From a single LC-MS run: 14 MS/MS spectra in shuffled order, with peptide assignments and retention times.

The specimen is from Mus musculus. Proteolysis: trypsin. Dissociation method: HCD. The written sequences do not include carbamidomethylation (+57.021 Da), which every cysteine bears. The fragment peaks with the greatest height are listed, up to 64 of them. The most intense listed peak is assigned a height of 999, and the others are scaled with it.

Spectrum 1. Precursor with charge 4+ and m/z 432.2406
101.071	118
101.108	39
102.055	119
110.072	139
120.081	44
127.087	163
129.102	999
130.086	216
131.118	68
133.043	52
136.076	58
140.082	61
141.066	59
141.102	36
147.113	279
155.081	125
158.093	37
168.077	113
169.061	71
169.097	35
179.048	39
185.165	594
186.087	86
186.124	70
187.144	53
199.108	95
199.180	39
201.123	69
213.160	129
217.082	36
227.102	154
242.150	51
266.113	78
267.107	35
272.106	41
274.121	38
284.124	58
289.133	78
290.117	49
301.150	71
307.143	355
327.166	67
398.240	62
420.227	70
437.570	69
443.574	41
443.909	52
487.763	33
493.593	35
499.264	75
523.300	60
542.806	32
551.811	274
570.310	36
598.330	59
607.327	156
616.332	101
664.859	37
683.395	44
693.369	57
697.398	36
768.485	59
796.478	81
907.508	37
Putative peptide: VIQGPEGGGNRKLICK (0.99)
Annotation: {"147.113": "y1", "307.143": "y2", "420.227": "y3", "523.300": "y9 2+", "551.811": "y10 2+", "616.332": "y11 2+", "664.859": "y12 2+", "443.574": "y12 3+", "693.369": "y13 2+", "213.160": "b2", "398.240": "b4", "129.102": "y1-H2O", "130.086": "y1-NH3", "289.133": "y2-H2O", "290.117": "y2-NH3", "607.327": "y11-H2O 2+", "185.165": "a2", "266.113": "internal-GPE-H2O", "284.124": "internal-GPE", "101.071": "imm(Q)", "101.108": "imm(K)", "102.055": "imm(E)", "133.043": "imm(C(cam))", "443.909": "y12 3+ iso1"}
tR = 28.3 min

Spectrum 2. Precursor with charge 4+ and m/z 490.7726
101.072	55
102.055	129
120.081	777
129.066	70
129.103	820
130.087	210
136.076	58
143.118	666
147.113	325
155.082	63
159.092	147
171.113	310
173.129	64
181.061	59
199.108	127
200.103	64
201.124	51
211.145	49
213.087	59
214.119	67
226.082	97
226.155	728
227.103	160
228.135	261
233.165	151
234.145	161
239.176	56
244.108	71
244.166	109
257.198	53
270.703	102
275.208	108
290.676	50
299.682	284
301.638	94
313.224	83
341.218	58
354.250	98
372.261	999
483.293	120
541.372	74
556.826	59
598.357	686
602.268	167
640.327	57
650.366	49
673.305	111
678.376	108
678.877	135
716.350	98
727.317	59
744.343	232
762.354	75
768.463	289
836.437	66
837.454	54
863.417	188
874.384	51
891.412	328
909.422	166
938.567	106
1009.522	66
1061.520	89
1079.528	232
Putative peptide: ENGYRAAFIGIGLPEPKK (0.99)
Annotation: {"147.113": "y1", "275.208": "y2", "372.261": "y3", "598.357": "y5", "299.682": "y5 2+", "768.463": "y7", "938.567": "y9", "762.354": "b7", "909.422": "b8", "1079.528": "b10", "129.103": "y1-H2O", "130.087": "y1-NH3", "257.198": "y2-H2O", "354.250": "y3-H2O", "483.293": "y4-H2O", "290.676": "y5-H2O 2+", "226.082": "b2-H2O", "602.268": "b5-H2O", "301.638": "b5-H2O 2+", "673.305": "b6-H2O", "744.343": "b7-H2O", "891.412": "b8-H2O", "1061.520": "b10-H2O", "102.055": "a1", "143.118": "internal-IG-CO", "171.113": "internal-IG", "199.108": "internal-PE-CO", "211.145": "internal-LP", "226.155": "internal-PK", "227.103": "internal-PE", "228.135": "internal-GIG", "341.218": "internal-IGIG", "120.081": "imm(F)", "136.076": "imm(Y)"}
tR = 91.3 min

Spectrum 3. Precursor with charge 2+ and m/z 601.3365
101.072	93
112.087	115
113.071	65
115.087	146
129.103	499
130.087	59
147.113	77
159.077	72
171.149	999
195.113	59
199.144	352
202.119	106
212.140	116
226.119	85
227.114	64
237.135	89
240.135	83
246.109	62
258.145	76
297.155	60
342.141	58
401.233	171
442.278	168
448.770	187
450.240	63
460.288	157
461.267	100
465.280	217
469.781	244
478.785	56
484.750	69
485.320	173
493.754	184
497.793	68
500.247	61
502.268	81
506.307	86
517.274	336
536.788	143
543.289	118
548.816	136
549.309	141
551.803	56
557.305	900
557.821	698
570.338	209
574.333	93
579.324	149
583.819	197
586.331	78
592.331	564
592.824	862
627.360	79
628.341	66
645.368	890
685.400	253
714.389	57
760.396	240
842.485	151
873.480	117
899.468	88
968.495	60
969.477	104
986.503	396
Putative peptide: VVSRDKPRTGS (0.99)
Annotation: {"517.274": "y5", "645.368": "y6", "760.396": "y7", "502.268": "y9 2+", "551.803": "y10 2+", "199.144": "b2", "442.278": "b4", "557.305": "b5", "685.400": "b6", "469.781": "b8 2+", "548.816": "b10 2+", "246.109": "y3-H2O", "500.247": "y5-NH3", "627.360": "y6-H2O", "628.341": "y6-NH3", "899.468": "y8-NH3", "450.240": "y8-NH3 2+", "986.503": "y9-NH3", "493.754": "y9-NH3 2+", "543.289": "y10-NH3 2+", "461.267": "b8-NH3 2+", "171.149": "a2", "592.331": "p-H2O 2+", "592.824": "p-NH3 2+", "159.077": "internal-TG", "112.087": "imm(R-NH3)"}
tR = 5.0 min

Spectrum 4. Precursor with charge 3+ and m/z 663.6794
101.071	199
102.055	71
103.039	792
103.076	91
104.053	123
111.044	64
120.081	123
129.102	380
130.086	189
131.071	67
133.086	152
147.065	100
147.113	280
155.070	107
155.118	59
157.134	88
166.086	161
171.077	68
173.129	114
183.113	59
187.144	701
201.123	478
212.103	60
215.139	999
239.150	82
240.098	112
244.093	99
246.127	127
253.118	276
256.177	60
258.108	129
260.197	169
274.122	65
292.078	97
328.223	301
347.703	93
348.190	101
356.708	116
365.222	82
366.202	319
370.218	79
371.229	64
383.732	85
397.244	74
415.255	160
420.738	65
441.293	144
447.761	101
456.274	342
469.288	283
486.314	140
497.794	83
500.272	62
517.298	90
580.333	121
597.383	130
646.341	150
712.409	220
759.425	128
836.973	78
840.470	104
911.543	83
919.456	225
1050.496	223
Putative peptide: VRNVKDQVMCIEQEIK (0.99)
Annotation: {"147.113": "y1", "260.197": "y2", "517.298": "y4", "646.341": "y5", "759.425": "y6", "919.456": "y7", "1050.496": "y8", "256.177": "b2", "370.218": "b3", "469.288": "b4", "597.383": "b5", "712.409": "b6", "356.708": "b6 2+", "840.470": "b7", "420.738": "b7 2+", "129.102": "y1-H2O", "130.086": "y1-NH3", "371.229": "y3-H2O", "500.272": "y4-NH3", "239.150": "b2-NH3", "120.081": "b2-NH3 2+", "347.703": "b6-H2O 2+", "441.293": "a4", "101.071": "imm(Q)", "102.055": "imm(E)", "104.053": "imm(M)"}
tR = 93.1 min

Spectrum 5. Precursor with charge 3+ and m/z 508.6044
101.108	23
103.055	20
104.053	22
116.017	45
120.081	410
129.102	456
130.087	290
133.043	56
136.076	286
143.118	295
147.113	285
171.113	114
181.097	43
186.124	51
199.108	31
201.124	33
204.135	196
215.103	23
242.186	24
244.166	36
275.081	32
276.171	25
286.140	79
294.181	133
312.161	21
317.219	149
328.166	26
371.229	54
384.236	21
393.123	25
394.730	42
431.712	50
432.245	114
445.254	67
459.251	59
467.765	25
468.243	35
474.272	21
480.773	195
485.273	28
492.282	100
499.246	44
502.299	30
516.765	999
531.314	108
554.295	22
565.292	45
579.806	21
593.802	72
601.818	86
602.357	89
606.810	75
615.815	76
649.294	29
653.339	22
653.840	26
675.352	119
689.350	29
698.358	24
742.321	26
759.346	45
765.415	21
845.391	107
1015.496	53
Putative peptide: GIGRFTREDPTFK (0.99)
Annotation: {"147.113": "y1", "294.181": "y2", "492.282": "y4", "171.113": "b2", "384.236": "b4", "394.730": "b7 2+", "459.251": "b8 2+", "516.765": "b9 2+", "565.292": "b10 2+", "615.815": "b11 2+", "689.350": "b12 2+", "129.102": "y1-H2O", "130.087": "y1-NH3", "276.171": "y2-H2O", "474.272": "y4-H2O", "1015.496": "b9-NH3", "606.810": "b11-H2O 2+", "143.118": "a2", "181.097": "internal-PT-H2O", "199.108": "internal-PT", "101.108": "imm(K)", "120.081": "imm(F)"}
Looks chimeric with: KLENCNYAVDLGK (3+, m/z 508.59): y2 204.135, b2 242.186, y3 317.219, b3 371.229, y4 432.245, b4 485.273, y5 531.314, b6 759.346, y7 765.415
tR = 50.1 min

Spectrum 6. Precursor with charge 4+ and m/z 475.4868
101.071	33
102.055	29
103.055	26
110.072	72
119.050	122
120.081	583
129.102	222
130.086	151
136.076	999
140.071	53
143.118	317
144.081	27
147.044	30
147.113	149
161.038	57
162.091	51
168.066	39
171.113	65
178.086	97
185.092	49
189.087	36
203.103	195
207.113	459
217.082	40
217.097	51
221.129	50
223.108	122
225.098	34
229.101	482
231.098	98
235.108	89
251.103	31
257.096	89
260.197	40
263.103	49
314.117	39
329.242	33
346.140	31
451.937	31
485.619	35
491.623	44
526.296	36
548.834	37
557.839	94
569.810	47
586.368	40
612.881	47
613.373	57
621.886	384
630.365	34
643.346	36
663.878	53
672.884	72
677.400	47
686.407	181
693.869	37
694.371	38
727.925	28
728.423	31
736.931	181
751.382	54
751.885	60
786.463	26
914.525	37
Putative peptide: YSFDTFSHQRPCLLK (0.99)
Annotation: {"147.113": "y1", "260.197": "y2", "630.365": "y5", "786.463": "y6", "914.525": "y7", "526.296": "y8 2+", "569.810": "y9 2+", "643.346": "y10 2+", "693.869": "y11 2+", "751.382": "y12 2+", "251.103": "b2", "129.102": "y1-H2O", "130.086": "y1-NH3", "223.108": "a2", "101.071": "imm(Q)", "110.072": "imm(H)", "120.081": "imm(F)", "136.076": "imm(Y)", "694.371": "y11 2+ iso1", "751.885": "y12 2+ iso1"}
tR = 89.2 min

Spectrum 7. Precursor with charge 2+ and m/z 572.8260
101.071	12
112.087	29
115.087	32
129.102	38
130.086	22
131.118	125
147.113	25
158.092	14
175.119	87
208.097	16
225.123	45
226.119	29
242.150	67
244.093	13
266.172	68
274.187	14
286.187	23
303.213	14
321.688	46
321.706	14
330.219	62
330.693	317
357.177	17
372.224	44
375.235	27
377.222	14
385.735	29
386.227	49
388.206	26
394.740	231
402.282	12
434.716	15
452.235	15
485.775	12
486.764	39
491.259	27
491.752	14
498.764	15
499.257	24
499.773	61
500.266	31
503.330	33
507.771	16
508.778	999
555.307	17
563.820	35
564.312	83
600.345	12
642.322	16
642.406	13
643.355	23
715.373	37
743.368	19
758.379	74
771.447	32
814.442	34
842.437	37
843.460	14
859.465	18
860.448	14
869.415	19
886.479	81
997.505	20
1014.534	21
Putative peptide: LQDERTVRK (0.99)
Annotation: {"147.113": "y1", "303.213": "y2", "402.282": "y3", "503.330": "y4", "330.219": "y5 2+", "394.740": "y6 2+", "242.150": "b2", "357.177": "b3", "642.322": "b5", "743.368": "b6", "842.437": "b7", "499.773": "b8 2+", "129.102": "y1-H2O", "130.086": "y1-NH3", "286.187": "y2-NH3", "642.406": "y5-NH3", "321.706": "y5-NH3 2+", "771.447": "y6-NH3", "385.735": "y6-H2O 2+", "386.227": "y6-NH3 2+", "886.479": "y7-NH3", "1014.534": "y8-NH3", "507.771": "y8-NH3 2+", "225.123": "b2-NH3", "491.259": "b8-NH3 2+", "715.373": "a6", "814.442": "a7", "563.820": "p-H2O 2+", "564.312": "p-NH3 2+", "101.071": "imm(Q)", "112.087": "imm(R-NH3)"}
tR = 5.7 min

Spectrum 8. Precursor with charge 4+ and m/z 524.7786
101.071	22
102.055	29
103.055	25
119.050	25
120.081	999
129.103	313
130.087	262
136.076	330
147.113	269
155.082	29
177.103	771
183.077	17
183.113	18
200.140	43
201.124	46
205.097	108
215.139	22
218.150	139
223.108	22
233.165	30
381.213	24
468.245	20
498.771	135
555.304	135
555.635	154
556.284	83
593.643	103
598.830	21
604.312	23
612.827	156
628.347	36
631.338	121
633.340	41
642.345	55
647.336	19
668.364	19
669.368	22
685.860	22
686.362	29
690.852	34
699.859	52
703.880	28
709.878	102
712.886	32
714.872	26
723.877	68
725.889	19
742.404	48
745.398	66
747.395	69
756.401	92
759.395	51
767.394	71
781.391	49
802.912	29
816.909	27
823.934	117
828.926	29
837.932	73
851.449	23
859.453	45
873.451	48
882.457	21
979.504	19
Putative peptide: GFIDGRAAQRLQDISSYAK (0.99)
Annotation: {"147.113": "y1", "218.150": "y2", "381.213": "y3", "468.245": "y4", "668.364": "y6", "725.889": "y13 2+", "555.304": "y15 3+", "593.643": "y16 3+", "631.338": "y17 3+", "205.097": "b2", "714.872": "b13 2+", "129.103": "y1-H2O", "130.087": "y1-NH3", "200.140": "y2-H2O", "201.124": "y2-NH3", "823.934": "y15-NH3 2+", "177.103": "a2", "101.071": "imm(Q)", "120.081": "imm(F)", "136.076": "imm(Y)", "555.635": "y15 3+ iso1"}
tR = 94.8 min

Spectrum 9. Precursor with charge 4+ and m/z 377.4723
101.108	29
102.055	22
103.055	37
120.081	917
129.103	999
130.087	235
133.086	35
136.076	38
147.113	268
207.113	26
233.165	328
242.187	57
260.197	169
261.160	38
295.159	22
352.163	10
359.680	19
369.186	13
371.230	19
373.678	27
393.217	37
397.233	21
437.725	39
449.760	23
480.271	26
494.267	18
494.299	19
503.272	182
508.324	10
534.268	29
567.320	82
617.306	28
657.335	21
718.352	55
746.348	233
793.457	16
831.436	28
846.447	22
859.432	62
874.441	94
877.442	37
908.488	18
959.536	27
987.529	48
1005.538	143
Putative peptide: IFIKPDRTFELK (0.99)
Annotation: {"147.113": "y1", "260.197": "y2", "793.457": "y6", "397.233": "y6 2+", "908.488": "y7", "1005.538": "y8", "503.272": "y8 2+", "567.320": "y9 2+", "261.160": "b2", "129.103": "y1-H2O", "130.087": "y1-NH3", "242.187": "y2-H2O", "371.230": "y3-H2O", "987.529": "y8-H2O", "494.267": "y8-H2O 2+", "233.165": "a2", "369.186": "internal-PDR", "534.268": "internal-RTFE", "617.306": "internal-PDRTF", "746.348": "internal-PDRTFE", "101.108": "imm(K)", "102.055": "imm(E)", "120.081": "imm(F)"}
tR = 75.9 min

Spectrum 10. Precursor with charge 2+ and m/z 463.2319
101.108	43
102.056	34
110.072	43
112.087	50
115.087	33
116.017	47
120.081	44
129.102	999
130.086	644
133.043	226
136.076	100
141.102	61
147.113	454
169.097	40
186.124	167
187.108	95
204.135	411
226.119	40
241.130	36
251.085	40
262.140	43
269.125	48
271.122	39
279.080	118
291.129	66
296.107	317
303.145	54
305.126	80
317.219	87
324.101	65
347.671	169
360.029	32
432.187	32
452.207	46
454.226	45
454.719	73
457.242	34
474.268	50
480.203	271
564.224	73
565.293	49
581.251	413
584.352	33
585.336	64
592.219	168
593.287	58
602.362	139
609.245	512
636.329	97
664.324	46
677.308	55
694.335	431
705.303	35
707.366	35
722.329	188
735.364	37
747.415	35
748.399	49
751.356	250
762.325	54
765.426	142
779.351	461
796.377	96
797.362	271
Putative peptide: CYRELGK (0.99)
Annotation: {"147.113": "y1", "204.135": "y2", "317.219": "y3", "602.362": "y5", "765.426": "y6", "324.101": "b2", "480.203": "b3", "609.245": "b4", "305.126": "b4 2+", "722.329": "b5", "779.351": "b6", "129.102": "y1-H2O", "130.086": "y1-NH3", "186.124": "y2-H2O", "187.108": "y2-NH3", "584.352": "y5-H2O", "585.336": "y5-NH3", "747.415": "y6-H2O", "748.399": "y6-NH3", "592.219": "b4-NH3", "705.303": "b5-NH3", "762.325": "b6-NH3", "133.043": "a1", "296.107": "a2", "452.207": "a3", "581.251": "a4", "694.335": "a5", "751.356": "a6", "454.226": "p-H2O 2+", "454.719": "p-NH3 2+", "101.108": "imm(K)", "102.056": "imm(E)", "112.087": "imm(R-NH3)", "136.076": "imm(Y)"}
tR = 9.2 min

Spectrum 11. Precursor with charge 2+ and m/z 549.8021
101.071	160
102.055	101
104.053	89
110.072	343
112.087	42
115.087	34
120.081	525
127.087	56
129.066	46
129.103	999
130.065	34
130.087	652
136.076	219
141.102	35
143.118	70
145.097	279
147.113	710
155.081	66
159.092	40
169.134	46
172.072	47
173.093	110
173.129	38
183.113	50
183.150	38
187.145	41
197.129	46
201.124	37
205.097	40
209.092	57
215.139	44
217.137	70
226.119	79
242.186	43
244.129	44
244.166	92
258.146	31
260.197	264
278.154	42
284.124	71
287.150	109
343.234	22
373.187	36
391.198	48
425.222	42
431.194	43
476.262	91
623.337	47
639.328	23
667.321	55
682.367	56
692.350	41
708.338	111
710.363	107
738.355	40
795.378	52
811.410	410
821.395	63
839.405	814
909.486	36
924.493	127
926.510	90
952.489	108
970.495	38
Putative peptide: TAFRFSELK (0.99)
Annotation: {"147.113": "y1", "260.197": "y2", "926.510": "y7", "173.093": "b2", "476.262": "b4", "710.363": "b6", "839.405": "b7", "952.489": "b8", "129.103": "y1-H2O", "130.087": "y1-NH3", "242.186": "y2-H2O", "909.486": "y7-NH3", "155.081": "b2-H2O", "692.350": "b6-H2O", "821.395": "b7-H2O", "145.097": "a2", "682.367": "a6", "811.410": "a7", "924.493": "a8", "102.055": "imm(E)", "112.087": "imm(R-NH3)", "120.081": "imm(F)"}
tR = 60.5 min

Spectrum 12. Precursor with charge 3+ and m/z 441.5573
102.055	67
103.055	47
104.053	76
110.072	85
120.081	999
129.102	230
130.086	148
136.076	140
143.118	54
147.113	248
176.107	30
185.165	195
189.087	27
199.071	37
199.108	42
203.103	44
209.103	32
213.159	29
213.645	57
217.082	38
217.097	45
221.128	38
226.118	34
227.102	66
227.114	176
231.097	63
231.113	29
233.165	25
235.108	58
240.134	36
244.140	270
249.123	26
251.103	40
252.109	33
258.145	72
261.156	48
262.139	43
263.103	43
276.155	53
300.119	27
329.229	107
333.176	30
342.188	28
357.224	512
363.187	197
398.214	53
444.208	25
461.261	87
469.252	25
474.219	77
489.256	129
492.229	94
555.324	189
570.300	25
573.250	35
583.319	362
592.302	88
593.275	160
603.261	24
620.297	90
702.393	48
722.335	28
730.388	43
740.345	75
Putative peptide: SRLPEFTESEK (0.99)
Annotation: {"147.113": "y1", "276.155": "y2", "363.187": "y3", "492.229": "y4", "593.275": "y5", "740.345": "y6", "244.140": "b2", "357.224": "b3", "583.319": "b5", "730.388": "b6", "129.102": "y1-H2O", "130.086": "y1-NH3", "258.145": "y2-H2O", "474.219": "y4-H2O", "722.335": "y6-H2O", "227.114": "b2-NH3", "329.229": "a3", "555.324": "a5", "702.393": "a6", "189.087": "internal-ES-CO", "199.071": "internal-ES-H2O", "199.108": "internal-PE-CO", "203.103": "internal-TE-CO", "217.082": "internal-ES", "221.128": "internal-FT-CO", "227.102": "internal-PE", "231.097": "internal-TE", "231.113": "internal-FT-H2O", "249.123": "internal-FT", "102.055": "imm(E)", "120.081": "imm(F)"}
tR = 40.8 min

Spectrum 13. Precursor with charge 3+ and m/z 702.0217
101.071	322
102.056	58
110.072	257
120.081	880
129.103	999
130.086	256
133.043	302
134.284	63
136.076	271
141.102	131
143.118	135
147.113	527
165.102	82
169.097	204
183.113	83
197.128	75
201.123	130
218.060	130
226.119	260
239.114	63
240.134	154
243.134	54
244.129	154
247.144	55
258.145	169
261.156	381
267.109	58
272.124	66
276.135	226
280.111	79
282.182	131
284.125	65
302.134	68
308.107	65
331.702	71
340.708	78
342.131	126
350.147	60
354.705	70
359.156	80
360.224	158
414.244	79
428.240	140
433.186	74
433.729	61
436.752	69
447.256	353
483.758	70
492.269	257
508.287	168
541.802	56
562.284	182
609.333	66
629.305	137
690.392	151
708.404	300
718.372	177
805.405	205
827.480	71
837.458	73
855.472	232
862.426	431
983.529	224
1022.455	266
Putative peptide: KIEHTVFQVCGSGVDSVNK (0.99)
Annotation: {"147.113": "y1", "261.156": "y2", "360.224": "y3", "447.256": "y4", "562.284": "y5", "718.372": "y7", "805.405": "y8", "862.426": "y9", "1022.455": "y10", "508.287": "b4", "609.333": "b5", "708.404": "b6", "354.705": "b6 2+", "855.472": "b7", "428.240": "b7 2+", "983.529": "b8", "492.269": "b8 2+", "541.802": "b9 2+", "129.103": "y1-H2O", "130.086": "y1-NH3", "244.129": "y2-NH3", "690.392": "b6-H2O", "837.458": "b7-H2O", "483.758": "b8-NH3 2+", "827.480": "a7", "183.113": "internal-TV-H2O", "201.123": "internal-TV", "218.060": "internal-CG", "239.114": "internal-HT", "243.134": "internal-IE", "247.144": "internal-VF", "267.109": "internal-EH", "272.124": "internal-GVD", "276.135": "internal-FQ", "284.125": "internal-VDS-H2O", "302.134": "internal-VDS", "359.156": "internal-SGVD", "101.071": "imm(Q)", "102.056": "imm(E)", "110.072": "imm(H)", "120.081": "imm(F)", "133.043": "imm(C(cam))"}
tR = 57.8 min

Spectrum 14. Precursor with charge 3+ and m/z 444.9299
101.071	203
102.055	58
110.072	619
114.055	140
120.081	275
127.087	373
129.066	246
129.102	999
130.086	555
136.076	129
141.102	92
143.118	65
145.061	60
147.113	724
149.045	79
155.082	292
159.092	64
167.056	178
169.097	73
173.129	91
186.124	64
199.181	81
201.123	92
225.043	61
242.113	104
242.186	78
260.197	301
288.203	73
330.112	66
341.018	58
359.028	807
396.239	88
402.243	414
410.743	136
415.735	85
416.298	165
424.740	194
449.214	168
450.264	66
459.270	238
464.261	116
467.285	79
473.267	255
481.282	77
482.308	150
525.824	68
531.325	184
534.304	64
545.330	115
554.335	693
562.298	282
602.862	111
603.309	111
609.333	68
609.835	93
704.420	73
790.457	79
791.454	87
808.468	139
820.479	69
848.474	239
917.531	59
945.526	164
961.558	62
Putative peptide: AGPGSPLRVTHIK (0.99)
Annotation: {"147.113": "y1", "260.197": "y2", "482.308": "y8 2+", "525.824": "y9 2+", "554.335": "y10 2+", "602.862": "y11 2+", "402.243": "y11 3+", "129.066": "b2", "129.102": "y1-H2O", "130.086": "y1-NH3", "242.186": "y2-H2O", "545.330": "y10-H2O 2+", "449.214": "b6-H2O", "562.298": "b7-H2O", "101.071": "a2", "242.113": "internal-PGS", "704.420": "internal-PLRVTH", "110.072": "imm(H)"}
tR = 31.4 min